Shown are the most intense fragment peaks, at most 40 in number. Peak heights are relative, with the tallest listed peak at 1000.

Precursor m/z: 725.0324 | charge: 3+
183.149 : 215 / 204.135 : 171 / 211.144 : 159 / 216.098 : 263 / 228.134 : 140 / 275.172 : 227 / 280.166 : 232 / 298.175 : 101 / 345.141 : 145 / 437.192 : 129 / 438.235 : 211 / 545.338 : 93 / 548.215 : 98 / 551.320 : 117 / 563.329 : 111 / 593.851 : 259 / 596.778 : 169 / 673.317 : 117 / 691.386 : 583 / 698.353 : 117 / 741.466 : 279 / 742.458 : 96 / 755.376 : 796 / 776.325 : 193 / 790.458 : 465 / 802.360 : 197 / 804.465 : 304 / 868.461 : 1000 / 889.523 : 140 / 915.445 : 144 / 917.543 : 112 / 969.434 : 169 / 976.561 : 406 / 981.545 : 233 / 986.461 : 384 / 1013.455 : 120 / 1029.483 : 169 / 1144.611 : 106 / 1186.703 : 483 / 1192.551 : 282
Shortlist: {"TNESLQELNYILGM(ox)LYAGK": "very high, 99%"}
Modifications: oxidation on M14
Chemical formula: C96H153N23O32S
Monoisotopic mass: 2172.0773 Da
Error: -0.9 ppm
Bonds covered: 14 of 18
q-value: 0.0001
From protein: RNA polymerase-associated protein CTR9 (CTR9, P89105)
Organism: Saccharomyces cerevisiae
Observed mass: 2172.075 Da
Order not fixed by the main ion series: T1-N2, S4-Q6, G18-K19
What each peak is:
- y2, 204.135
- b2, 216.098
- internal LN, 228.134
- y3, 275.172
- b3, 345.141
- y4, 438.235
- y5, 551.320
- b6, 673.317
- y6, 698.353
- y7, 755.376
- b7, 802.360
- y8-CH4SO, 804.465
- y8, 868.461
- b8, 915.445
- y9-CH4SO, 917.543
- y9, 981.545
- b9, 1029.483
- y10, 1144.611
- b10, 1192.551

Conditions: Sample from Saccharomyces cerevisiae. The study asks how nucleocytoplasmic shuttling of the yeast mRNA decay factor Xrn1, imported by the karyopherin Kap120 through two nuclear localization sequences, controls mRNA synthesis and decay. Proteomics runs profile the interactome of FLAG-tagged Xrn1 purified from yeast. Conditions of this sample: treatment: anti-FLAG pull-down (bait Xrn1-FLAG); extract: SDS-PAGE in-gel tryptic digest. Proteins were subjected to digestion with trypsin. Mass spectrometer: Q Exactive. Fragmentation method: HCD.